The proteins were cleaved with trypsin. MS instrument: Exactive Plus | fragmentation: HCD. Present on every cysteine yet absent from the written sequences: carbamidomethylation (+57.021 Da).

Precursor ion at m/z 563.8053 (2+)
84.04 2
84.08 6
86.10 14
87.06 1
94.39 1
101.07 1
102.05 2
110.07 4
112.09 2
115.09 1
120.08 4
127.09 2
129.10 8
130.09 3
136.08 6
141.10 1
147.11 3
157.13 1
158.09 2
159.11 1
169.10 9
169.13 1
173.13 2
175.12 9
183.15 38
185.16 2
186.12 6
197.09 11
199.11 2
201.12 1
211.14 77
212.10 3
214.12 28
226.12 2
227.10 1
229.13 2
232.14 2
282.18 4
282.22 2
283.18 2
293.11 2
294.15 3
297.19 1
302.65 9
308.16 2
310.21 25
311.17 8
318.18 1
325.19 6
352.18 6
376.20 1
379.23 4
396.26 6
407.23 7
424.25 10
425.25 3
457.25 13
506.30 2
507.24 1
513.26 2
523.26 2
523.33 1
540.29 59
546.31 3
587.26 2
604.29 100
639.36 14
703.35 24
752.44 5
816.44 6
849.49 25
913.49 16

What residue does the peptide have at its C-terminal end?
Arginine (R)

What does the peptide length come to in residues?
The peptide has 10 residues.

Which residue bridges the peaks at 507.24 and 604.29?
The residue mass of proline (P) is 97.05, which matches the gap of 97.05.

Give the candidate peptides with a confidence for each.
VNPLVPQM[+15.9949]GR
Posterior probability: 0.99

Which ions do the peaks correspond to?
604.29: y5, 211.14: internal PL, 540.29: y5-64, 183.15: internal PL-28, 214.12: b2, 310.21: internal PLV, 849.49: y8-64, 703.35: y6, 913.49: y8, 639.36: y6-64, 86.10: immonium L/I, 457.25: y8^2+, 197.09: b2-17, 424.25: b4, 175.12: y1, 302.65: y5^2+, 311.17: b3, 407.23: b4-17, 816.44: y7, 325.19: internal NPL, 396.26: a4, 186.12: a2, 352.18: y6^2+, 752.44: y7-64, 212.10: internal NP, 294.15: b3-17, 425.25: y8-64^2+, 226.12: internal PQ, 587.26: y5-17, 506.30: b5-17, 158.09: y1-17, 84.04: immonium Q-17, 232.14: y2, 112.09: immonium R-17, 283.18: a3, 507.24: y4, 101.07: immonium Q, 87.06: immonium N, 523.33: b5

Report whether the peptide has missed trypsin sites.
Zero.

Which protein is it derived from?
Oxidoreductase FAD/NAD(P)-binding protein (Moth_0816, Q2RKA6), residues 7 to 16.

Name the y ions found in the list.
y1, y2, y4, y5, y6, y7 and y8.

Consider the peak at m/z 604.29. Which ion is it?
m/z 604.29 represents y5, namely the last 5 residues (PQMGR), charge 1+.